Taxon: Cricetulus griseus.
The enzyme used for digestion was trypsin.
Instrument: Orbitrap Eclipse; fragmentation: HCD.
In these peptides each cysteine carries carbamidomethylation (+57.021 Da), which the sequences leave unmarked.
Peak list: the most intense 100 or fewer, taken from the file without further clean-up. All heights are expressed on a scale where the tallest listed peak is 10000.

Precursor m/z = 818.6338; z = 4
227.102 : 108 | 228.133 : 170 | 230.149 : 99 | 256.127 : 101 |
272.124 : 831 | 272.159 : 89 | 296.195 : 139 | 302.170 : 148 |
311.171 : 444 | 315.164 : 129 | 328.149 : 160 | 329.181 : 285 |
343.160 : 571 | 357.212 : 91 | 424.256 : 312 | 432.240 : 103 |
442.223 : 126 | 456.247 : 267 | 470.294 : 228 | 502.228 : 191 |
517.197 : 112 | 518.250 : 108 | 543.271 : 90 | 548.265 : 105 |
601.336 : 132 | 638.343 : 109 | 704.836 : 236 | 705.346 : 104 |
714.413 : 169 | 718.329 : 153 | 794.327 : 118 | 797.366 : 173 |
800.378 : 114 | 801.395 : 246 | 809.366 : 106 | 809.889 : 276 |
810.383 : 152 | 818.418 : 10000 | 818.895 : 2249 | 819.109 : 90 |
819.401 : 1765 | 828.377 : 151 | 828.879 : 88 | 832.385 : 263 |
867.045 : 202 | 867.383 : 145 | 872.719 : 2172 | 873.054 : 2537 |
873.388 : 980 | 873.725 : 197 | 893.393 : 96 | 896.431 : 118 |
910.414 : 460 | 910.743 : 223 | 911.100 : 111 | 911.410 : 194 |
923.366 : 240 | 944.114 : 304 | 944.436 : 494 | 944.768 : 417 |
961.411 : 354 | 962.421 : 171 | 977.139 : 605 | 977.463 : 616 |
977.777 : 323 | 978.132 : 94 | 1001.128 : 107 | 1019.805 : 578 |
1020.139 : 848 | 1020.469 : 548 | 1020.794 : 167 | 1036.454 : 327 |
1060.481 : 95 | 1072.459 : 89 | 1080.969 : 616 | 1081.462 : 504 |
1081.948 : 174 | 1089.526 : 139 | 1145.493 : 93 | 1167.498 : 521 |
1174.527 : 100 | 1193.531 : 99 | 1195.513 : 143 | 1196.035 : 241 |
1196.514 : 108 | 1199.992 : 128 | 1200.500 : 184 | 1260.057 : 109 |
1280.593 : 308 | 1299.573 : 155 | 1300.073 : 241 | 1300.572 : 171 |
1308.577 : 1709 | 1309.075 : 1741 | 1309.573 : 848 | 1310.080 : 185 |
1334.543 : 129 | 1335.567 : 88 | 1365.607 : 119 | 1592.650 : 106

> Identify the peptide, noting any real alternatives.
  DVGAVTIPETKPEDVKEECNVENAENGEAK [high]

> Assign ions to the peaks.
227.102,internal-PE
228.133,internal-VGA
230.149,internal-TK
272.124,b3
272.159,internal-AVT
315.164,a4
328.149,internal-PET
329.181,y3-H2O
343.160,b4
442.223,b5
518.250,y5
543.271,b6
638.343,b7-H2O
718.329,y7
797.366,y21 3+
832.385,y8
872.719,y23 3+
873.054,y23 3+ isotope
873.388,y23 3+ 2nd isotope
873.725,y23 3+ 3rd isotope
896.431,b17-NH3 2+
910.414,y16 2+
944.114,y25 3+
961.411,y9
962.421,y9 isotope
977.139,y26 3+
1019.805,y28 3+
1020.139,y28 3+ isotope
1020.469,y28 3+ 2nd isotope
1060.481,y10
1072.459,y19-NH3 2+
1080.969,y19 2+
1081.462,y19 2+ isotope
1174.527,y11
1195.513,y21 2+
1260.057,y22 2+
1299.573,y23-H2O 2+
1300.073,y23-H2O 2+ isotope
1300.572,y23-H2O 2+ 2nd isotope
1308.577,y23 2+
1309.075,y23 2+ isotope
1309.573,y23 2+ 2nd isotope
1310.080,y23 2+ 3rd isotope
1334.543,y12
1592.650,y14
Probable second peptide in the scan: IDKLMIEMDGTENK [z=2] - b3 357.212, b4 470.294, y5 548.265, b5 601.336, b6 714.413, y7 794.327, y8 923.366, y9 1036.454, b9 1089.526, y10 1167.498